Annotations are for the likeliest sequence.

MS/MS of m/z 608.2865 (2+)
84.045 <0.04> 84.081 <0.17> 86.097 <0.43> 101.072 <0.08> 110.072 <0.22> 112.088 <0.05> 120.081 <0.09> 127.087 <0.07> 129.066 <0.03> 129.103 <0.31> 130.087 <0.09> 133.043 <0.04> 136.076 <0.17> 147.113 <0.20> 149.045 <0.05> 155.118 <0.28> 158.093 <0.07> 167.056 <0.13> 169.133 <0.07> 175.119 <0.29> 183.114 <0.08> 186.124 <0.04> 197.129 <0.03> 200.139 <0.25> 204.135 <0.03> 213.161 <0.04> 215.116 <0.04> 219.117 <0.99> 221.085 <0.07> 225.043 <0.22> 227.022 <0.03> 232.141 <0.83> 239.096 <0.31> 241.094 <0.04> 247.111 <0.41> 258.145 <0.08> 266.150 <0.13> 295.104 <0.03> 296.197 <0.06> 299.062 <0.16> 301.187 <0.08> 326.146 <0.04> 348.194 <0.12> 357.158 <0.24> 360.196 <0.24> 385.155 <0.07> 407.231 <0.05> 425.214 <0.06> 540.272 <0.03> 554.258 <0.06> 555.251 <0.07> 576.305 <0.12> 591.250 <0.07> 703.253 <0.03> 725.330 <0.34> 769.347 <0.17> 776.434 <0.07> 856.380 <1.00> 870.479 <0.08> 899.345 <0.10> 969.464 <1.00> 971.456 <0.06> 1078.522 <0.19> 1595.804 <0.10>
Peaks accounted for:
  175.119 y1 +R
  425.214 y3 +YS
  554.258 y4 +E
  769.347 y6 +SQ
  856.380 y7 +S
  969.464 y8 +I
  247.111 b2 +M[Oxidation]V
  360.196 b3 +I
  158.093 y1-NH3
  183.114 b2-CH4SO
  296.197 b3-CH4SO
  219.117 a2
  213.161 VI internal
  84.045 imm. E-H2O
  86.097 imm. L/I
  101.072 imm. Q
  112.088 imm. R-NH3
  136.076 imm. Y
Peptide: M[Oxidation]VISSQEYSR (0.99)
Formula: C50H82N14O19S; Error: -1.4 ppm; Matched intensity: 47%; Bonds covered: 6 of 9; Order not fixed by the main ion series: M1-V2, S5-Q6, Y8-S9

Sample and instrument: Organism(s): Enterobacter cloacae. The digest was prepared with trypsin. Spectra were acquired on Q Exactive Plus. Peaks come from MaxQuant's processed lists, in which most multiply charged fragments are given as 1+.